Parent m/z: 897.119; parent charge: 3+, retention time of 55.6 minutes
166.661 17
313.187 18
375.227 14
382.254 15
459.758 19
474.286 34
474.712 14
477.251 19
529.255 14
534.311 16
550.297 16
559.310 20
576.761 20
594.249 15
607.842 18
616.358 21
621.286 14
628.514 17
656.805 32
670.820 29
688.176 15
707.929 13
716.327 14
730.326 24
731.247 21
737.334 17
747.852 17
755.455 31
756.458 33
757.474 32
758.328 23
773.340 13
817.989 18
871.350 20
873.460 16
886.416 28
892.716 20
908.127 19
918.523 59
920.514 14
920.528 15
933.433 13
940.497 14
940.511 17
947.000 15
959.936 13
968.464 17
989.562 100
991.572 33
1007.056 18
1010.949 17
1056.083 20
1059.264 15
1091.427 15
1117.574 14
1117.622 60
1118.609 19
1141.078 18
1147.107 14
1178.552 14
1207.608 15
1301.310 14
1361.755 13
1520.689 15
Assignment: (cam)-KEEENASVIDSAELQAYPALVVEK
Estimated confidence: speculative, 25%
Neutral mass: 2688.335 Da
Fragment ions:
- 989.562: y9
- 1117.622: y10
- 918.523: y8
- 474.286: y4
- 656.805: b12-H2O++
- 755.455: y7
- 886.416: b16++
- 730.326: b13++
- 758.328: b6
- 559.310: y10++
- 459.758: y8++
- 313.187: int. LQA
- 550.297: y10-H2O++
- 873.460: y16++
- 1207.608: b22++
- 375.227: y3
- 529.255: b9++
- 621.286: b11-H2O++

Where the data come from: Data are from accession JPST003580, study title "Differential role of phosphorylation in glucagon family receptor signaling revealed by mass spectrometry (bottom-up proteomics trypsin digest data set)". The specimen is from Homo sapiens. The study asks which C-terminal tail residues of glucagon-family class B1 GPCRs (GCGR, GIPR, GLP-1R) become phosphorylated after agonist stimulation. In this bottom-up dataset, HEK293-derived cells transiently expressing FLAG-tagged GCGR or GIPR were stimulated for 10 min with 1 µM native peptide agonist or DMSO vehicle. In a further GCGR experiment, cells were treated with a biotinylated agonist or antagonist and the receptor was enriched on streptavidin. Receptors were immunoprecipitated or enriched and digested with trypsin for phosphopeptide quantification. The sample: strain: FreeStyle 293-F; material: cells; treatment: vehicle (DMSO); time: 10 min. Proteins were subjected to digestion with trypsin.